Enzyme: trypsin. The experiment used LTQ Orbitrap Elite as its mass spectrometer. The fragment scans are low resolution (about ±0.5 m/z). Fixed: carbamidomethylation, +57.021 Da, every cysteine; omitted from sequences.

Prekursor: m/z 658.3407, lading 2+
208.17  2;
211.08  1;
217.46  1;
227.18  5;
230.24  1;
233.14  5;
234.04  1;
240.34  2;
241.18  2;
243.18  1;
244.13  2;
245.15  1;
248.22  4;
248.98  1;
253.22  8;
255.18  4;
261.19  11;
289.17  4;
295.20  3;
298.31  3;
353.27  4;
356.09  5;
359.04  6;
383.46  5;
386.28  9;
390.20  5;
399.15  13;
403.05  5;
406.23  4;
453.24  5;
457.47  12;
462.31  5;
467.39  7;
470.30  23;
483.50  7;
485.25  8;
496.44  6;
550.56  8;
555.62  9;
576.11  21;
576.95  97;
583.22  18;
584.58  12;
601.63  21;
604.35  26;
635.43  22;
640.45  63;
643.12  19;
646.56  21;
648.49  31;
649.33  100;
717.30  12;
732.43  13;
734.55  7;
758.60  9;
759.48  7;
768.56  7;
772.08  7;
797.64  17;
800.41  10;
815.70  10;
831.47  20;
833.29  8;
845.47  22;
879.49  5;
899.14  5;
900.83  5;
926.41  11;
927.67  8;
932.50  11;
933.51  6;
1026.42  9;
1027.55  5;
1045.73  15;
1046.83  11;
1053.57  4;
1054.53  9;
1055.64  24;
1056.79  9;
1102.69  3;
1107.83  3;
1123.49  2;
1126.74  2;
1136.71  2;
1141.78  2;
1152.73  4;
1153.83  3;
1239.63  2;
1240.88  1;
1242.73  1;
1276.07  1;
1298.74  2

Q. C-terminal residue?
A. That is lysine (K).

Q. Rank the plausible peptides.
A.
1. YPEETLSLMTK(+4.03) (98%)

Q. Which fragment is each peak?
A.
  496.44 y4
  583.22 y5
  797.64 y7
  399.15 y7(2+)
  926.41 y8
  1055.64 y9
  1152.73 y10
  576.95 y10(2+)
  261.19 b2
  390.20 b3
  243.18 b2-H2O
  233.14 a2
  649.33 precursor-H2O(2+)
  1056.79 y9 13C
  1153.83 y10 13C